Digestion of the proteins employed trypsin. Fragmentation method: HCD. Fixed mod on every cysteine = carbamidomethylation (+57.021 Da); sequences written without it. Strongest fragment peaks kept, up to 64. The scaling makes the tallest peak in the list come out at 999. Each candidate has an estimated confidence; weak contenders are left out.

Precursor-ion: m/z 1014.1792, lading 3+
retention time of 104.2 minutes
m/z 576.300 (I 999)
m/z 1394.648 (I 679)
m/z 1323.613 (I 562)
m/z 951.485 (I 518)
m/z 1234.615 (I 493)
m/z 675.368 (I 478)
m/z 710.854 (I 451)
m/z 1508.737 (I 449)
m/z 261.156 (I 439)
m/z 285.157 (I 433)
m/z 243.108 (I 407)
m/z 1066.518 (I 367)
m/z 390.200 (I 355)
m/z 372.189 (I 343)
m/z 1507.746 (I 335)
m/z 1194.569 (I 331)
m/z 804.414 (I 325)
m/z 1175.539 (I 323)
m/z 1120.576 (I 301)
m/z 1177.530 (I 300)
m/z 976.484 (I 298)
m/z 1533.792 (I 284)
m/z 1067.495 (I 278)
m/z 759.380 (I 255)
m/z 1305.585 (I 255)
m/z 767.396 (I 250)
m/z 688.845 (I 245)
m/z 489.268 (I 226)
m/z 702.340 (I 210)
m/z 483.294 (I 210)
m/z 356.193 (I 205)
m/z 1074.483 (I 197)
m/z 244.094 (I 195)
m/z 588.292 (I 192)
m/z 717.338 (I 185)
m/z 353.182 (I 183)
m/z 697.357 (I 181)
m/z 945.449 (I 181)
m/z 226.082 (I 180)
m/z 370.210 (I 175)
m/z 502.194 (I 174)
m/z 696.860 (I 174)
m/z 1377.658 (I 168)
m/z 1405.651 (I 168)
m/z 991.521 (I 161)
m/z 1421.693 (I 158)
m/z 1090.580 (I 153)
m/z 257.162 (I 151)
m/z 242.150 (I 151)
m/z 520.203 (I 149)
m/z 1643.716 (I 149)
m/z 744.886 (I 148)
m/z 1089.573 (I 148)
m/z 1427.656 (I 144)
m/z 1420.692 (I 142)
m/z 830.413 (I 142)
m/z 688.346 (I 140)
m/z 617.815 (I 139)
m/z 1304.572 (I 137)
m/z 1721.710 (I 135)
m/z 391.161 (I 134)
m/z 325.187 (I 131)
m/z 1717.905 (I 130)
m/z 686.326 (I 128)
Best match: GNILNQHTLENWLLAEQDFEVSVENK [confident, 99%]
PTMs: none
Bond coverage: 16 of 25
Identified fragments:
m/z 261.156: y2
m/z 390.200: y3
m/z 489.268: y4
m/z 576.300: y5
m/z 675.368: y6
m/z 804.414: y7
m/z 951.485: y8
m/z 1066.518: y9
m/z 1194.569: y10
m/z 1323.613: y11
m/z 1394.648: y12
m/z 1507.746: y13
m/z 285.157: b3
m/z 1120.576: b10
m/z 1234.615: b11
m/z 617.815: b11^2+
m/z 1420.692: b12
m/z 710.854: b12^2+
m/z 1533.792: b13
m/z 767.396: b13^2+
m/z 1717.905: b15
m/z 372.189: y3-18
m/z 1177.530: y10-17
m/z 1305.585: y11-18
m/z 702.340: b12-17^2+
m/z 257.162: a3
m/z 226.082: internal EN-18
m/z 243.108: internal NQ
m/z 244.094: internal EN
m/z 356.193: internal LNQ
m/z 391.161: internal QDF
m/z 520.203: internal EQDF
m/z 1421.693: b12 iso1
m/z 1508.737: y13 iso1